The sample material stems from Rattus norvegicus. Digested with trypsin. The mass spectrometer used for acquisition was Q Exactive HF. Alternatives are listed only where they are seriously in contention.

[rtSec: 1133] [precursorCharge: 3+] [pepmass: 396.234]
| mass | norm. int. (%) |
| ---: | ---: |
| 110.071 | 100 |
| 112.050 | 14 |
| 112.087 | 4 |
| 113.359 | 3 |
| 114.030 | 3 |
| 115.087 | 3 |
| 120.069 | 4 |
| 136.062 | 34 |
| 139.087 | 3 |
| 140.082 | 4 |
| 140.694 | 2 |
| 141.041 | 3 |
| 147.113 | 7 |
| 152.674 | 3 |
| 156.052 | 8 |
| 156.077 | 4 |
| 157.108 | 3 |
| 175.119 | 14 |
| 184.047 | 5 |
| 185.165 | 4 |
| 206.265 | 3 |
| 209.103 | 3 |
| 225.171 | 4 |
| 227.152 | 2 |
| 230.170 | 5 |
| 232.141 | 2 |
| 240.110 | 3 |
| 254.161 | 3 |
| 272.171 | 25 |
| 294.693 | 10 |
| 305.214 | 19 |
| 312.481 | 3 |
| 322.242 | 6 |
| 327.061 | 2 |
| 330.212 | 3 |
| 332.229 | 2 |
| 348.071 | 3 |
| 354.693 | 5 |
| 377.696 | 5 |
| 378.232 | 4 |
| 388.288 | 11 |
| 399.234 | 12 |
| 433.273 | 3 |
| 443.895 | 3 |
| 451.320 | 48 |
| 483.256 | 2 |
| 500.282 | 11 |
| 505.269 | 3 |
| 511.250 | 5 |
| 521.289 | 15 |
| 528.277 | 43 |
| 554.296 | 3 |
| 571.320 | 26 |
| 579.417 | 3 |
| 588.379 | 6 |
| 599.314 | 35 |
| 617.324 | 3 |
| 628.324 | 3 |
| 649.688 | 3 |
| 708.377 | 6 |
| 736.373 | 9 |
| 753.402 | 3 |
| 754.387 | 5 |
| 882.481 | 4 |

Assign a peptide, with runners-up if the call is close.
- RLEEAHK(+304.21) (90%)

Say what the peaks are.
- H immonium, 110.071
- R-NH3 immonium, 112.087
- internal AH, 209.103
- y2^2, 294.693
- tag ion, 305.214
- y3^2, 330.212
- b3, 399.234
- y1, 451.320
- a4, 500.282
- b4-NH3, 511.250
- b4, 528.277
- a5, 571.320
- y2, 588.379
- b5, 599.314
- a6, 708.377
- b6, 736.373